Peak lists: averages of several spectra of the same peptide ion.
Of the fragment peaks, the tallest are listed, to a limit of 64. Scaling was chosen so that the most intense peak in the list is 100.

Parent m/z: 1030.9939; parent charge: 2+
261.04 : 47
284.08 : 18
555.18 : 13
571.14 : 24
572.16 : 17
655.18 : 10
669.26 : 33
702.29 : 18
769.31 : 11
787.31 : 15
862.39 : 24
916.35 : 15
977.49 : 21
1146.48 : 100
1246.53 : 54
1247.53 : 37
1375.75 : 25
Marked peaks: y2+ +NK at 261.04; y7+ at 702.29; y8+ +C(+57.02) at 862.39; y9+ +D at 977.49; y12+ +TPA at 1246.53; y13+ +E at 1375.75; b5+ at 571.14; b8+ +DET at 916.35; b6-NH3+ at 669.26; a7+ at 787.31; y12+ isotope at 1247.53
What it could be:
1. ILTENDETPADC(+57.02)ATAVVNK (0.90)
Modifications: carbamidomethylation on C12 | Molecular formula: C85H141N23O34S | Intensity explained: 65% | Bonds covered: 8 of 18

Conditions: The origin of the sample is Zea mays. The fragmentation method was HCD. Fragment m/z values are accurate only to about 0.5.